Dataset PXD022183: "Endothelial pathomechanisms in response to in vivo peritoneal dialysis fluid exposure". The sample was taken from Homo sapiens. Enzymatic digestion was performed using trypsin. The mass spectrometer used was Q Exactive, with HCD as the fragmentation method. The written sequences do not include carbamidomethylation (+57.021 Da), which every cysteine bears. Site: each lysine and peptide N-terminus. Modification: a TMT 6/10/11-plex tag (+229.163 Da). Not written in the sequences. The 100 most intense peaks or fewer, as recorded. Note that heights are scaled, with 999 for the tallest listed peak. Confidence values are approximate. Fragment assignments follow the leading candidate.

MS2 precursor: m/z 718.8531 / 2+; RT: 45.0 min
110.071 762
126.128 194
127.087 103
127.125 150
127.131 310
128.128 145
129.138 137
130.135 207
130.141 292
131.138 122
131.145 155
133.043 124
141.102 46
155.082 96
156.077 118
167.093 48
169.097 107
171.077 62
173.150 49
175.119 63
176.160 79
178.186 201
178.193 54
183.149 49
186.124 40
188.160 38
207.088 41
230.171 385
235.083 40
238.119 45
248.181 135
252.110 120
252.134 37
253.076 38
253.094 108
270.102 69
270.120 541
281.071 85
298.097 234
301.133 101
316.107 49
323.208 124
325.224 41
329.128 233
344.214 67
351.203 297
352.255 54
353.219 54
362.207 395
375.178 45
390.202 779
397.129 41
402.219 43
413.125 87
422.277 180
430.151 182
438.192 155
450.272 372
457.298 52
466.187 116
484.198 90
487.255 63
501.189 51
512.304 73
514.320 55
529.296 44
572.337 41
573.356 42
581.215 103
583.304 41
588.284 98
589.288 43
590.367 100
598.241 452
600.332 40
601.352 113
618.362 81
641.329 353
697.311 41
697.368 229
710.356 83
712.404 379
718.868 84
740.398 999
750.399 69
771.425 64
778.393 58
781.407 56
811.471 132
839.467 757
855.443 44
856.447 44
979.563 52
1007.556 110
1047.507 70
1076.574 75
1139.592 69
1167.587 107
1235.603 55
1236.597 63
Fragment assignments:
m/z 110.071: imm. H
m/z 126.128: reporter
m/z 127.087: internal-PG-CO
m/z 127.125: reporter
m/z 127.131: reporter
m/z 128.128: reporter
m/z 129.138: reporter
m/z 130.135: reporter
m/z 130.141: reporter
m/z 131.138: reporter
m/z 131.145: reporter
m/z 133.043: imm. C(cam)
m/z 141.102: internal-PA-CO
m/z 155.082: internal-PG
m/z 169.097: internal-PA
m/z 230.171: tag ion
m/z 252.110: y2-H2O
m/z 252.134: internal-PPG
m/z 253.094: y2-NH3
m/z 270.102: internal-CH-CO
m/z 270.120: y2
m/z 298.097: internal-CH
m/z 329.128: internal-PAC
m/z 351.203: internal-PPGV
m/z 353.219: internal-PGVV
m/z 362.207: a1
m/z 390.202: b1
m/z 413.125: y3-NH3
m/z 430.151: y3
m/z 450.272: internal-PPGVV
m/z 466.187: internal-PACH
m/z 487.255: b2
m/z 501.189: y4
m/z 581.215: y5-NH3
m/z 598.241: y5
m/z 641.329: b4
m/z 697.311: y6
m/z 712.404: a5
m/z 740.398: b5
m/z 811.471: a6
m/z 839.467: b6
m/z 979.563: a8
m/z 1007.556: b8
m/z 1047.507: y10
m/z 1139.592: a9
m/z 1167.587: b9
Proposed peptides:
* CPPGVVPACHN	secure
Modified residues: only the fixed ones
Molecular formula: C58[13C]4H98N17[15N]O17S2
Calculated mass: 1435.6903 Da
Mass error: +0.9 ppm
Bonds covered: 8 of 10
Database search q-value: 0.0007
Observed mass: 1435.692 Da
Cleavage: one end was not made by the enzyme